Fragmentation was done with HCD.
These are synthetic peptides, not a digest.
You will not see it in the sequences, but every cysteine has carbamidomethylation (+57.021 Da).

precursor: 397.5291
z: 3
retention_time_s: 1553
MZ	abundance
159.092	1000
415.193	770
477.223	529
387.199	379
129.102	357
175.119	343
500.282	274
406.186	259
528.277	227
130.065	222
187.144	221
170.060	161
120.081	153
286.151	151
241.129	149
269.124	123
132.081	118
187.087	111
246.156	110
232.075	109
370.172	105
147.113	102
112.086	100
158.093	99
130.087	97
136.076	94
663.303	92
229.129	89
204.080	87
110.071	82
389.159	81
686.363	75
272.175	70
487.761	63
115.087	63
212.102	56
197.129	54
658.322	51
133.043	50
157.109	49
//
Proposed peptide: REELWACAR
Chance of being right: 0.99
Alternatives: none
Modified residues: only the fixed ones | Calculated mass: 1189.5662 Da | Precursor mass error: -0.6 ppm | Matched intensity: 67% | Bond coverage: 7 of 8 | Measured neutral mass: 1189.565 Da | Order not shown by the fragments: R1-E2
Ion assignments: 175.12 (y1), 246.16 (y2), 406.19 (y3), 477.22 (y4), 663.30 (y5), 286.15 (b2), 415.19 (b3), 528.28 (b4), 157.11 (y1-H2O), 158.09 (y1-NH3), 229.13 (y2-NH3), 389.16 (y3-NH3), 269.12 (b2-NH3), 387.20 (a3), 500.28 (a4), 204.08 (int. AC-CO), 232.08 (int. AC), 112.09 (immonium R-NH3), 133.04 (immonium C(cam)), 159.09 (immonium W)